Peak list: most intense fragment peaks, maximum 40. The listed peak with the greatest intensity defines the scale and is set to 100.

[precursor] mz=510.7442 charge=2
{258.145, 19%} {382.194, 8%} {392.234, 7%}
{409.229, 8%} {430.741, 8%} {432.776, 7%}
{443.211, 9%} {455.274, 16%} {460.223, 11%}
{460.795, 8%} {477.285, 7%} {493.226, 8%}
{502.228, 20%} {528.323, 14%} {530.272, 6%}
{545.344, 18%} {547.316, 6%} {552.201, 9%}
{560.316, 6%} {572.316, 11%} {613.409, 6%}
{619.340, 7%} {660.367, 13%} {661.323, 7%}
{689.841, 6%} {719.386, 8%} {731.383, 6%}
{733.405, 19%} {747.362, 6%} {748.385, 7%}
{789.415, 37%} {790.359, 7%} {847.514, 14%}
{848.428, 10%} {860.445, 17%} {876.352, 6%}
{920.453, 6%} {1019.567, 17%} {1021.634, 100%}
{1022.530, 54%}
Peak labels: y4 (545.344) | y5 (660.367) | y6 (789.415) | y7 (860.445) | y4-17 (528.323) | precursor-17^2 (502.228)
Likeliest peptide: C[Carbamidomethyl]AEDKEIR 0.99
Mods: carbamidomethylation on C1
Monoisotopic mass: 1019.4706 Da
Share of listed intensity explained: 21%
Bond coverage: 4 of 7
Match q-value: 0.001
Observed mass: 1019.474 Da
Order not shown by the fragments: K5-R8

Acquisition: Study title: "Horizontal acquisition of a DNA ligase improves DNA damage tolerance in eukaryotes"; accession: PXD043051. The sample is from Adineta vaga. Recorded for this sample: material: whole animal soluble protein extract. Enzymatic digestion was performed using trypsin. Measurements were performed with timsTOF Pro as the instrument.